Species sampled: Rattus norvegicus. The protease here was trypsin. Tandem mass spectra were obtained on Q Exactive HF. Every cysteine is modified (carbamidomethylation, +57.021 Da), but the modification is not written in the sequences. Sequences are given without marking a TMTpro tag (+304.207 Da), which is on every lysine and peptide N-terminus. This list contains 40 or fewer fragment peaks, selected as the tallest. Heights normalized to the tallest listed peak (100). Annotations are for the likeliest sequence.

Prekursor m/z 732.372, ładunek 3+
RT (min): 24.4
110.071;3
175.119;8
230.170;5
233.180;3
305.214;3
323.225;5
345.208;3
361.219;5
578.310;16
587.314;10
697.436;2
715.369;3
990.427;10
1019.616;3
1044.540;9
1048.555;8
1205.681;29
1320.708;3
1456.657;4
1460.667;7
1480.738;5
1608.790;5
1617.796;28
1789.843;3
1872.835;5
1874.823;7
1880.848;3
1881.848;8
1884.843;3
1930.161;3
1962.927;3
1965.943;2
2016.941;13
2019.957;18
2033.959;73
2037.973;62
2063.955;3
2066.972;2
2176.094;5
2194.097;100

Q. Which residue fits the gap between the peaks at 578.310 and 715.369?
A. Difference 137.059, in line with histidine (H) (residue mass 137.059).

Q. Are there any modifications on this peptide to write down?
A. No, none to report.

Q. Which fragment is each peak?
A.
| m/z | ion |
|---|---|
| 175.119 | y1 |
| 361.219 | y3 |
| 587.314 | y5 |
| 1019.616 | y6 |
| 1205.681 | y8 |
| 1320.708 | y9 |
| 1480.738 | y10 |
| 1617.796 | y11 |
| 1789.843 | y13 |
| 578.310 | b3 |
| 715.369 | b4 |
| 990.427 | b6 |
| 1608.790 | b9 |
| 110.071 | immonium H |
| 305.214 | intact tag |

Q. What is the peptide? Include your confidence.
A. TGDHCDGEKPESVR
Match confidence: secure, 99%

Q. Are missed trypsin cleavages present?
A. Count: 0.

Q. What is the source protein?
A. ADAM metallopeptidase with thrombospondin type 1, motif 3 (Adamts3, D4AD55), residues 1042 to 1055.

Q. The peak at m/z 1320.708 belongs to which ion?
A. The peak at m/z 1320.708 is assigned to y9, which represents the last 9 residues (DGEKPESVR), charge 1+.